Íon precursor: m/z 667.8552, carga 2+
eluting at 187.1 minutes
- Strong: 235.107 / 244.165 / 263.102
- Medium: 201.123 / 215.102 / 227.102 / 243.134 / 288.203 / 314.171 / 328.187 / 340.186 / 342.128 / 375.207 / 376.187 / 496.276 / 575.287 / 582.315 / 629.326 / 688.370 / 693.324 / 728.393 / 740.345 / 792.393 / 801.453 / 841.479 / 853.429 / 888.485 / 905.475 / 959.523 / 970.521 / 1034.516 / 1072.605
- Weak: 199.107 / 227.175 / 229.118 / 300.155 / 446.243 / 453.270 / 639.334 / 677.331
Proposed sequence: DFLASLIEAMPK
Est. probability: 99%
PTMs: none; Elemental formula: C61H99N13O18S; Calculated monoisotopic mass: 1333.6952 Da; Bond coverage: 9 of 11; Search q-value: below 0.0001; Protein: Acetolactate synthase (ilvB, Q8KER5); Protein's organism: Chlorobaculum tepidum; Measured neutral mass: 1333.696 Da; Order taken from the database: D1-F2, P11-K12
Annotated peaks:
ion	m/z
a2	235.11
b2	263.10
y2	244.17
y8	888.49
y9	959.52
b6-H2O	629.33
y6	688.37
b3	376.19
internal-IE	243.13
y5	575.29
y10	1072.61
internal-SL	201.12
y3	375.21
y7	801.45
internal-IEA	314.17
y4	446.24
internal-LI	227.18

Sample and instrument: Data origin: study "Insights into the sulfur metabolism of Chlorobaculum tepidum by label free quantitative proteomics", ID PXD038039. Material from Chlorobaculum tepidum TLS was analysed. Conditions of this sample: material: whole cell lysate; time: 40 hours post incubation. Protein digestion was performed with trypsin. Peptide fragmentation: HCD.